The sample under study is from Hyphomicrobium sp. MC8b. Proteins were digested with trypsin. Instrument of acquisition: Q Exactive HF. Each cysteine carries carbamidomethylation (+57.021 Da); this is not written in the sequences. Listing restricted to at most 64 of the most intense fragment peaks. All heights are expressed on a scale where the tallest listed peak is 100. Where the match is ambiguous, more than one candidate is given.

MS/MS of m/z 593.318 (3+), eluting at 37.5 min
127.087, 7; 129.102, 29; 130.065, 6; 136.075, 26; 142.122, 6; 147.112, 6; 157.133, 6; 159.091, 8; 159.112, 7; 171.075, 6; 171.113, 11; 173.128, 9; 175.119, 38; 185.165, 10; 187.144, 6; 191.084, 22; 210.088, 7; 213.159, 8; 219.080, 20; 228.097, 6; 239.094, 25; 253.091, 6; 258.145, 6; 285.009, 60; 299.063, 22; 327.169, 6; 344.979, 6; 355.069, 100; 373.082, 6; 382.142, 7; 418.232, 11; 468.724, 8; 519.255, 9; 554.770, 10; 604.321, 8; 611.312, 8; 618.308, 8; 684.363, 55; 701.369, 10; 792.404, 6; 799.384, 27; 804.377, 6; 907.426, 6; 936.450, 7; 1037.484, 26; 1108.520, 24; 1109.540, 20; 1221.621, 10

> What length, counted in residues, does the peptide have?
The peptide has 16 residues.

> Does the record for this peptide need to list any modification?
No, none to report.

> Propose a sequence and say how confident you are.
LGTSVVIATHDHQLMR
Chance of being right: 99%

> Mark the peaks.
y1 +R = 175.119 | y5 = 684.363 | y6 +D = 799.384 | y7 +H = 936.450 | y7 2+ = 468.724 | y8 +T = 1037.484 | y8 2+ = 519.255 | y9 +A = 1108.520 | y9 2+ = 554.770 | y10 +I = 1221.621 | y10 2+ = 611.312 | b2 +LG = 171.113 | y12-H2O 2+ = 701.369

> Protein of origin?
Cell division ATP-binding protein FtsE (ftsE, A0A1I7NQ00, Hyphomicrobium facile), residues 186 to 201 (not unique: other genes encoding it, 1).

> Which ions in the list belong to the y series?
y1, y5, y6, y7, y8, y9 and y10.

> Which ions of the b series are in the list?
b2.